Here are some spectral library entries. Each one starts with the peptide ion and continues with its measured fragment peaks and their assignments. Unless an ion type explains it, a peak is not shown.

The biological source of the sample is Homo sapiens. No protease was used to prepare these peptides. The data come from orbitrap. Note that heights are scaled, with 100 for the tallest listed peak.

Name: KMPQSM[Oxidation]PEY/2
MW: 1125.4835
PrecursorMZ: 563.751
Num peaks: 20
84.081 55 K-17 immonium
104.053 16 M immonium
136.076 72 Y immonium
182.081 82 y1
242.133 8 b2-18
260.143 34 b2
293.114 22 y2-18
313.151 12 int(PQS)
390.165 35 y3-18
408.177 100 y3
460.186 88 int(PQSM[Oxidation])
485.255 9 b4
554.276 9 b5-18
572.282 8 b5
655.323 56 b6-64
686.280 18 int(PQSM[Oxidation]PE)
702.295 34 b6-17
719.324 70 b6
803.360 9 y7-64
945.414 9 b8
Match confidence: near certain, 99%